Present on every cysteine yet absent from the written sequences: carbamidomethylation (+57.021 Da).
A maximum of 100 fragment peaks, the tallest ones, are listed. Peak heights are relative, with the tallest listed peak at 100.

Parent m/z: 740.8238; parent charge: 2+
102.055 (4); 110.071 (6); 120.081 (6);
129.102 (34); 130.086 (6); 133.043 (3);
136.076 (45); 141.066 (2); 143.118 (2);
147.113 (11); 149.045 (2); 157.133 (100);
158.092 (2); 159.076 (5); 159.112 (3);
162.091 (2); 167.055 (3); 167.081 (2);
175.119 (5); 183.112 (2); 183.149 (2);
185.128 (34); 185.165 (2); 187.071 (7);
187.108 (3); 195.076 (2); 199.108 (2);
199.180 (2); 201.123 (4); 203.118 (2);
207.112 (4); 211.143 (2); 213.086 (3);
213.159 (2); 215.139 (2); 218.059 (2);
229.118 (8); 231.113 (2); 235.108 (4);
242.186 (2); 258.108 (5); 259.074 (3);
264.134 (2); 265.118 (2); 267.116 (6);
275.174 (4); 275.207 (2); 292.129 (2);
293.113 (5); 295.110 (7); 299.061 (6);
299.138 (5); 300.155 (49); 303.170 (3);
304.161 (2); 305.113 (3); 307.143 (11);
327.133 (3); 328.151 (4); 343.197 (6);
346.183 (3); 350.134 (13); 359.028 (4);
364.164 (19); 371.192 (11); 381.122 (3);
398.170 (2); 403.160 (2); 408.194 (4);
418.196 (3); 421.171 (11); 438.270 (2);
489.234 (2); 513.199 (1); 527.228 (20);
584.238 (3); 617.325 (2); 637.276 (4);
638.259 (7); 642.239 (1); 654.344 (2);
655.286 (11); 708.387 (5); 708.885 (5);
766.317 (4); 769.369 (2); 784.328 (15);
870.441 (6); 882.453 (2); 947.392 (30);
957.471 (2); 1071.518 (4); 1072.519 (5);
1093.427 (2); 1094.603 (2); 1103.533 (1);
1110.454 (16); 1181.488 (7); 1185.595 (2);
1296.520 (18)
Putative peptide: AIDAYYEQYGCK
ID confidence: almost certain
Modifications: only the fixed ones
Calculated mass: 1479.6340 Da
Cleavages seen: 10 of 11
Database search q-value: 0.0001
Measured neutral mass: 1479.633 Da
Identified fragments: {"y1": 147.113, "y2": 307.143, "y3": 364.164, "y4": 527.228, "y5": 655.286, "y6": 784.328, "y7": 947.392, "y8": 1110.454, "y9": 1181.488, "y10": 1296.520, "b2": 185.128, "b3": 300.155, "b4": 371.192, "y1-H2O": 129.102, "y1-NH3": 130.086, "y5-NH3": 638.259, "y6-H2O": 766.317, "y8-NH3": 1093.427, "a2": 157.133, "a4": 343.197, "internal DA-CO": 159.076, "internal DA": 187.071, "internal ID-CO": 201.123, "internal AY-CO": 207.112, "internal GC": 218.059, "internal ID": 229.118, "internal AY": 235.108, "internal EQ": 258.108, "internal QY-CO": 264.134, "internal YE-CO": 265.118, "internal QY": 292.129, "internal YE": 293.113, "internal YY-CO": 299.138, "internal YY": 327.133, "internal DAY": 350.134, "internal YGC": 381.122, "internal AYY": 398.170, "internal YEQ-H2O": 403.160, "internal YEQ": 421.171, "internal DAYY": 513.199, "internal YYEQ": 584.238, "imm. E": 102.055, "imm. C(cam)": 133.043, "imm. Y": 136.076}
Probably co-isolated: M[+15.9949]FINSPNAIEGNR [z=2] - y1 175.119, b2 295.110, y3 346.183, b3 408.194, y8 870.441, y9 957.471, y10 1071.518

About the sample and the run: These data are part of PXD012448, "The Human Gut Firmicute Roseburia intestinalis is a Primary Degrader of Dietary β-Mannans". Organism(s): Roseburia intestinalis L1-82. Conditions of this sample: strain: L1-82; genome: PRJNA30005; medium: YCFA with 0.5% glucose; time: mid-exponential phase. The digesting enzyme was trypsin. The measurements used Q Exactive as the mass spectrometer and HCD for fragmentation.